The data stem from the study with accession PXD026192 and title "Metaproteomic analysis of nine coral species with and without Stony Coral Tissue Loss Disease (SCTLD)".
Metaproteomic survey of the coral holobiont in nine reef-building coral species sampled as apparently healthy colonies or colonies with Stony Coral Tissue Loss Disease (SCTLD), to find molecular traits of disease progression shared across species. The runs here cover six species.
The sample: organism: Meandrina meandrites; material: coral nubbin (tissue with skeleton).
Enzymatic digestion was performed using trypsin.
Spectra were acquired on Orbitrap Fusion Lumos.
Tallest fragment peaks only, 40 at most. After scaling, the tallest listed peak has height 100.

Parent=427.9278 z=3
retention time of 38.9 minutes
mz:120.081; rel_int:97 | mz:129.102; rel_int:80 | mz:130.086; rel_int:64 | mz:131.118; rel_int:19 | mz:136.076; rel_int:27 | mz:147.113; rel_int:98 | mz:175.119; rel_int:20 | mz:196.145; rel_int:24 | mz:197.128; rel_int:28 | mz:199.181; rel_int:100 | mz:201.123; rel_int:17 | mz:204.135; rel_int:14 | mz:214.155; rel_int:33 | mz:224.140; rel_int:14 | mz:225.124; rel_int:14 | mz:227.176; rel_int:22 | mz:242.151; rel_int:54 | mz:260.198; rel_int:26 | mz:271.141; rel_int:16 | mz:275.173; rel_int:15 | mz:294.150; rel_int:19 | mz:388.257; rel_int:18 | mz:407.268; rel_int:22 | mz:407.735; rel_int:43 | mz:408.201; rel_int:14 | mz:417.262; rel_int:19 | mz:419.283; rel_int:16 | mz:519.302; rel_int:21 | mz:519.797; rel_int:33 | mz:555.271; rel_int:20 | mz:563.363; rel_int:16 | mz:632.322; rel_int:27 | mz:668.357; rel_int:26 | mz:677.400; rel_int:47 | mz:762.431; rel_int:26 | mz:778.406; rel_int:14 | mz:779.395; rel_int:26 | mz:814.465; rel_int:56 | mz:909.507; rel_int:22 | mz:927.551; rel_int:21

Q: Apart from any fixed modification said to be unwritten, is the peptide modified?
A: No, there is none to report.

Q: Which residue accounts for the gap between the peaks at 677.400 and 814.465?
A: For a gap of 137.065, the match is histidine (H), with residue mass 137.059.

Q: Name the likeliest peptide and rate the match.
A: LLQIHNGVFIK
Posterior probability: 99%

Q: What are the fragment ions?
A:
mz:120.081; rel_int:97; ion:immonium F | mz:129.102; rel_int:80; ion:y1-H2O+ | mz:130.086; rel_int:64; ion:y1-NH3+ | mz:131.118; rel_int:19; ion:? | mz:136.076; rel_int:27; ion:? | mz:147.113; rel_int:98; ion:y1+ | mz:175.119; rel_int:20; ion:? | mz:196.145; rel_int:24; ion:? | mz:197.128; rel_int:28; ion:? | mz:199.181; rel_int:100; ion:a2+ | mz:201.123; rel_int:17; ion:? | mz:204.135; rel_int:14; ion:y3++ | mz:214.155; rel_int:33; ion:int LQ-CO | mz:224.140; rel_int:14; ion:? | mz:225.124; rel_int:14; ion:? | mz:227.176; rel_int:22; ion:b2+ | mz:242.151; rel_int:54; ion:int LQ | mz:260.198; rel_int:26; ion:y2+ | mz:271.141; rel_int:16; ion:int NGV | mz:275.173; rel_int:15; ion:? | mz:294.150; rel_int:19; ion:? | mz:388.257; rel_int:18; ion:? | mz:407.268; rel_int:22; ion:y3+ | mz:407.735; rel_int:43; ion:y7++ | mz:408.201; rel_int:14; ion:int HNGV | mz:417.262; rel_int:19; ion:? | mz:419.283; rel_int:16; ion:? | mz:519.302; rel_int:21; ion:? | mz:519.797; rel_int:33; ion:y9-NH3++ | mz:555.271; rel_int:20; ion:? | mz:563.363; rel_int:16; ion:y5+ | mz:632.322; rel_int:27; ion:? | mz:668.357; rel_int:26; ion:? | mz:677.400; rel_int:47; ion:y6+ | mz:762.431; rel_int:26; ion:? | mz:778.406; rel_int:14; ion:? | mz:779.395; rel_int:26; ion:? | mz:814.465; rel_int:56; ion:y7+ | mz:909.507; rel_int:22; ion:? | mz:927.551; rel_int:21; ion:y8+

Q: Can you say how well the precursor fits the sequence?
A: We calculate m/z 427.9274, so the error is +0.8 ppm.